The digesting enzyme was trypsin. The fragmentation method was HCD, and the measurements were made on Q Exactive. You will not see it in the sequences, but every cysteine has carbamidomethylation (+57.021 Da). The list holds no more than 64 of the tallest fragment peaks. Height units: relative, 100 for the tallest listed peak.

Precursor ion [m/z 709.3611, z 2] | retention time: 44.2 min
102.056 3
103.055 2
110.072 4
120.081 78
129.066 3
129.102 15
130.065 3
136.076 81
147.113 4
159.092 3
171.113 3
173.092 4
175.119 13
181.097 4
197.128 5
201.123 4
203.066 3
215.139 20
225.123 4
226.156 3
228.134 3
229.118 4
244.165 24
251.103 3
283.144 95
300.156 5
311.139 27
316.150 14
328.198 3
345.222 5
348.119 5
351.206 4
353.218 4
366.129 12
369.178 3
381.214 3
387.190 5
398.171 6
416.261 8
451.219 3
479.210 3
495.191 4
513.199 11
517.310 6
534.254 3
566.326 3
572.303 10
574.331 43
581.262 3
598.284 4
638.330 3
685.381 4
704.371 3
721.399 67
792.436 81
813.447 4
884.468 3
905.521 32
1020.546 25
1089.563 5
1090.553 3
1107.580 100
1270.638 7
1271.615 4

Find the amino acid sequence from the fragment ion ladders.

Precursor m/z 709.3611, charge 2+, neutral mass 1416.708 Da.

With water plus a proton (19.018) as the starting point, the y ladder from the C-terminus reads:
y1 175.119: +156.101 = R
y3 345.222: +170.103 = a mass that would fit A + V, or G + L/I
y4 416.261: +71.039 = A
y5 517.310: +101.049 = T
y6 574.331: +57.021 = G
y7 721.399: +147.068 = F
y8 792.436: +71.037 = A
y9 905.521: +113.085 = L/I
y10 1020.546: +115.025 = D
y11 1107.580: +87.034 = S
y12 1270.638: +163.058 = Y
MH+ exceeds the last y ion by 147.08, corresponding to F

Stepping through the b ions from the N-terminus, beginning from a proton (1.007):
b2 311.139: +310.132 = a mass that would fit F + Y
b3 398.171: +87.032 = S
b4 513.199: +115.028 = D

These singly charged ions give only part of the sequence: FYSDLAFGTA(170.103 Da)R. Any L could be I.

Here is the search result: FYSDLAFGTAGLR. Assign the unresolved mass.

GL weighs 170.106, for the gap of 170.103.
Total: 1416.704 Da calculated, 1416.708 Da from the precursor.

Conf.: almost certain, 99%
Fragment matches:
ion	m/z
y1	175.12
y3	345.22
y4	416.26
y5	517.31
y6	574.33
y7	721.40
y8	792.44
y9	905.52
y10	1020.55
y11	1107.58
y12	1270.64
b2	311.14
b3	398.17
b4	513.20
y3-NH3	328.20
y7-NH3	704.37
y11-H2O	1089.56
y11-NH3	1090.55
b4-H2O	495.19
a2	283.14
internal-AG	129.07
internal-GL	171.11
internal-TA	173.09
internal-DL-CO	201.12
internal-SD	203.07
internal-DL	229.12
internal-YS	251.10
internal-DLA	300.16
internal-SDL	316.15
internal-YSD-H2O	348.12
internal-YSD	366.13
internal-SDLA	387.19
internal-YSDL	479.21
imm F	120.08
imm Y	136.08